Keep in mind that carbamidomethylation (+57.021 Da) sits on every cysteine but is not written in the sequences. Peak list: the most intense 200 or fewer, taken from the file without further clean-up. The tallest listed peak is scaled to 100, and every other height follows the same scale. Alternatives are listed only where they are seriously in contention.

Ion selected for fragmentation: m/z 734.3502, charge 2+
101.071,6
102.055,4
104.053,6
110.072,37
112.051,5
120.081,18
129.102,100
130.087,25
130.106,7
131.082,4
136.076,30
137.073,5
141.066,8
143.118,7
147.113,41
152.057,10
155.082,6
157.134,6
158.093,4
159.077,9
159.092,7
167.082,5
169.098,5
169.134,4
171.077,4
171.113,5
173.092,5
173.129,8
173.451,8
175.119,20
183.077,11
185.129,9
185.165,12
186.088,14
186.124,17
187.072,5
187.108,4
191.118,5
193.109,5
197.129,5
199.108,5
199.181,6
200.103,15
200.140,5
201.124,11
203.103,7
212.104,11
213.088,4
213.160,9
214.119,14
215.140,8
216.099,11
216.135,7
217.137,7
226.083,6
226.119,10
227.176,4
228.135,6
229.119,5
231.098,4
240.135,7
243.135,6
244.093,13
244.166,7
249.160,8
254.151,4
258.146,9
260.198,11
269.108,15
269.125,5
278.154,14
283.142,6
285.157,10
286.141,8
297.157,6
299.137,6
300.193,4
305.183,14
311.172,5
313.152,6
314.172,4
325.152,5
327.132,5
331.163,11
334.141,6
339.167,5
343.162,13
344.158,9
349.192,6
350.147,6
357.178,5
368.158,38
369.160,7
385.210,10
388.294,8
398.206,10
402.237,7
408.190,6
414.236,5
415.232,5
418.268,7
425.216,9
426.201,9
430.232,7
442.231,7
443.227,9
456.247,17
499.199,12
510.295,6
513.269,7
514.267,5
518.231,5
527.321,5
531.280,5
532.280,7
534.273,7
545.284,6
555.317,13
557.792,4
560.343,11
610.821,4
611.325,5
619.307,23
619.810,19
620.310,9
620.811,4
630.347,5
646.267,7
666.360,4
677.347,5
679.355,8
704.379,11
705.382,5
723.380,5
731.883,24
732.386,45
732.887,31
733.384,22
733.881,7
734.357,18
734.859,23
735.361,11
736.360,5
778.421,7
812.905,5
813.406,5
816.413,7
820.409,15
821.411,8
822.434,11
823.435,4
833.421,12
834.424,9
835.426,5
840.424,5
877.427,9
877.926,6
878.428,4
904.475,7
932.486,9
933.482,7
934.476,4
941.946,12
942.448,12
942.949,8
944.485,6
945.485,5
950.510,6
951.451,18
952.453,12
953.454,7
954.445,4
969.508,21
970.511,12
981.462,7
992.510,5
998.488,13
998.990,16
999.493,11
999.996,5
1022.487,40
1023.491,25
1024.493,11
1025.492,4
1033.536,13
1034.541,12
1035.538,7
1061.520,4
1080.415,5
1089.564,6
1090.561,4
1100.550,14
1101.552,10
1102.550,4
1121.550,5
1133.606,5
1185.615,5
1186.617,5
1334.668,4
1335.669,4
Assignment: TEHMFFDGDKIK (very strong, 99%)
Theoretical neutral mass: 1466.6864 Da; Precursor error: -0.4 ppm; Bond coverage: 8 of 11; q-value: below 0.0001; Order taken from the database: T1-E2, F6-D7, G8-D9
Ions assigned: 102.06 imm. E; 104.05 imm. M; 110.07 imm. H; 120.08 imm. F; 129.10 y1-H2O; 130.09 y1-NH3; 130.11 y1-H2O isotope; 147.11 y1; 203.10 a2; 213.09 b2-H2O; 231.10 b2; 260.20 y2; 350.15 b3-H2O; 368.16 b3; 369.16 b3 isotope; 388.29 y3; 414.24 internal GDKI; 499.20 b4; 560.34 y5; 619.31 y10++; 619.81 y10++ isotope; 620.31 y10++ 2nd isotope; 620.81 y10++ 3rd isotope; 646.27 b5; 734.36 parent++; 734.86 parent++ isotope; 735.36 parent++ 2nd isotope; 822.43 y7; 823.44 y7 isotope; 969.51 y8; 970.51 y8 isotope; 1080.42 b9; 1100.55 y9; 1101.55 y9 isotope; 1102.55 y9 2nd isotope

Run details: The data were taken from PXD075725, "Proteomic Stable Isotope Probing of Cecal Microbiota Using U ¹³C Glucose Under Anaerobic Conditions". Sample conditions: organism: mouse cecal microbiota; treatment: 100% U-13C glucose labelling; medium: deoxygenated M9 medium with 0.3 g/L sodium thioglycolate; setting: anaerobic incubation. The proteins had been digested by trypsin. Mass spectrometer: Orbitrap Fusion Lumos. Fragmentation method: HCD.